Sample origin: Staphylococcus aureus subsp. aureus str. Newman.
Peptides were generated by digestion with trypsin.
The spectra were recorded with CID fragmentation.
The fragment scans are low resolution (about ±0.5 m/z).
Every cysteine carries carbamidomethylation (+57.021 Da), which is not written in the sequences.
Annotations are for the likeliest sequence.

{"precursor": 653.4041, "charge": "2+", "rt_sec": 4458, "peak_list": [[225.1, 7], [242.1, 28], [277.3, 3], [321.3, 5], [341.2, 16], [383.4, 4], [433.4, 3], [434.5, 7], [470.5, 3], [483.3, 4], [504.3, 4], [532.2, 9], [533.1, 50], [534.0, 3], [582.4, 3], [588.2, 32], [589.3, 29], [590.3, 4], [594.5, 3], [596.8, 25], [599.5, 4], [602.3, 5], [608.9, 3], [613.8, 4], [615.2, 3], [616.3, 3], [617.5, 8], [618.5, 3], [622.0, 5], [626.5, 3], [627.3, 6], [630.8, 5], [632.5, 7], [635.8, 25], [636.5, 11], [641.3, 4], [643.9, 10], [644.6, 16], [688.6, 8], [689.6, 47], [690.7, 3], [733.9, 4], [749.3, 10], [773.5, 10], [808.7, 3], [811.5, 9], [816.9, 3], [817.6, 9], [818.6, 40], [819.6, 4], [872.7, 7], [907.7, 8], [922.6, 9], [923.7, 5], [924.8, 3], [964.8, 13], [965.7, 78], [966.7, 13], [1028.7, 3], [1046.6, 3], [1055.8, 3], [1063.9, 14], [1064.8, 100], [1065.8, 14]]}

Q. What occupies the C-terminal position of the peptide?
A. R = arginine.

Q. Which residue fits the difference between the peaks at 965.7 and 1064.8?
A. A difference of 99.1 is observed; it matches valine (V), residue mass 99.1.

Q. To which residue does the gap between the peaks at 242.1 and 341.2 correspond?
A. A difference of 99.1 is observed; it matches valine (V), residue mass 99.1.

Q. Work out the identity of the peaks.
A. 321.3 is y2 +K(+8)R(+10), 434.5 is y3 +I, 632.5 is y5 +VV, 689.6 is y6 +G, 818.6 is y7 +E, 965.7 is y8 +F, 1064.8 is y9 +V, 533.1 is y9++, 242.1 is b2 +IQ, 341.2 is b3 +V, 617.5 is b5 +FE, 773.5 is b7 +GV, 872.7 is b8 +V, 225.1 is b2-NH3, 470.5 is b4-H2O, 599.5 is b5-H2O, 644.6 is p-H2O++, 618.5 is b5 M+1, 690.7 is y6 M+1, 819.6 is y7 M+1, 966.7 is y8 M+1, 1065.8 is y9 M+1

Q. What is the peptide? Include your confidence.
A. IQVFEGVVIK(+8)R(+10) (prob. 0.99)

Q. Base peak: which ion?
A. m/z 1064.8 is y9: the last 9 residues (VFEGVVIKR), charge 1+.

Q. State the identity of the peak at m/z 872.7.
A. That's b8 at m/z 872.7, in other words the first 8 residues (IQVFEGVV), charge 1+.

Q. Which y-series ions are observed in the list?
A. y2, y3, y5, y6, y7, y8 and y9.

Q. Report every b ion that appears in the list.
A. b2, b3, b5, b7 and b8.